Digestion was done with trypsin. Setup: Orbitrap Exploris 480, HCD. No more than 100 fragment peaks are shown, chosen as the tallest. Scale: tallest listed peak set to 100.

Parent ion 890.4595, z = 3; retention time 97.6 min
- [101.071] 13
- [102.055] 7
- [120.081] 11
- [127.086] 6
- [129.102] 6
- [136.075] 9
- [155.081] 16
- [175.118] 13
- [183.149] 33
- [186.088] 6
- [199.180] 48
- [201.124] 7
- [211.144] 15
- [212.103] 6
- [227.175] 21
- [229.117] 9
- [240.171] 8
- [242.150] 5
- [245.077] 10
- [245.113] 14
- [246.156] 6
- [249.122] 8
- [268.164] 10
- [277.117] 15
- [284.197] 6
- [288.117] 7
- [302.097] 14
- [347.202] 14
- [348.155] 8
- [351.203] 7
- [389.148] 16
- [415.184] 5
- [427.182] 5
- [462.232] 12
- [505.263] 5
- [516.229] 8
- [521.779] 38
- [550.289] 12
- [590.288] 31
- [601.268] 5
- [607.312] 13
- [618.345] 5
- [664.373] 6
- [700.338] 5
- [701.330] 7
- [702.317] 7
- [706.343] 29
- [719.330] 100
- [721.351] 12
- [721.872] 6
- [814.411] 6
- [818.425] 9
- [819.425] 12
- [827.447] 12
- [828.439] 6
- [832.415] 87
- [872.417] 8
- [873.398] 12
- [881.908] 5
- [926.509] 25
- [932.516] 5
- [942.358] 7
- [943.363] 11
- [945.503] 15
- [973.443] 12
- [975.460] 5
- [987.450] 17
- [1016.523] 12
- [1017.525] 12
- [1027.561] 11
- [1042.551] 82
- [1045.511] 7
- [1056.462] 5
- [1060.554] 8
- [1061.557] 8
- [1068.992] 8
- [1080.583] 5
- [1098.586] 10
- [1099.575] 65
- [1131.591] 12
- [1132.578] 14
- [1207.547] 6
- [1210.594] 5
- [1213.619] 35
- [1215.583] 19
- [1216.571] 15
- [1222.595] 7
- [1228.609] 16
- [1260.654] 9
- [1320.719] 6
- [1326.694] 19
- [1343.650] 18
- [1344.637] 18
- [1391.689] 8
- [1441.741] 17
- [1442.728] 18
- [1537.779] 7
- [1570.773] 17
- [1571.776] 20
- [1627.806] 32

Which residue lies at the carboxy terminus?
Arginine, R.

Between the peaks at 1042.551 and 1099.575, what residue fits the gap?
Spacing 57.024 -> glycine (G), residue mass 57.021.

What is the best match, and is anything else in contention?
LIGATAHYVTADLDEGPIIEQDTAR
Confidence in the match: high
Lower-ranked matches: -

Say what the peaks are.
175.118: y1 +R; 246.156: y2 +A; 347.202: y3 +T; 462.232: y4 +D; 590.288: y5 +Q; 719.330: y6 +E; 832.415: y7 +I; 945.503: y8 +I; 1042.551: y9 +P; 521.779: y9++; 1099.575: y10 +G; 550.289: y10++; 1228.609: y11 +E; 1343.650: y12 +D; 1571.776: y14 +DL; 872.417: y16++ +TA; 227.175: b2 +LI; 284.197: b3 +G; 664.373: b7; 827.447: b8 +Y; 926.509: b9 +V; 1027.561: b10 +T; 1098.586: b11 +A; 1213.619: b12 +D; 607.312: b12++; 1326.694: b13 +L; 1441.741: b14 +D; 1570.773: b15 +E; 1627.806: b16 +G; 814.411: b16++; 701.330: y6-H2O; 702.317: y6-NH3; 1210.594: y11-H2O; 1080.583: b11-H2O; 199.180: a2; 127.086: int(GP-CO); 155.081: int(GP); 183.149: int(PI-CO); 201.124: int(VT); 211.144: int(PI); 229.117: int(DL); 242.150: int(IGA); 245.077: int(DE); 268.164: int(GPI); 288.117: int(TAD); 302.097: int(DEG); 415.184: int(ADLD); 101.071: immonium Q; 102.055: immonium E; 136.075: immonium Y
Likely interfering peptide: MEQMQAEIAELTAEGK, charge 2, m/z 889.92; its peaks: 389.148: b3; 505.263: y5; 618.345: y6; 818.425: y8; 1060.554: y10; 1131.591: y11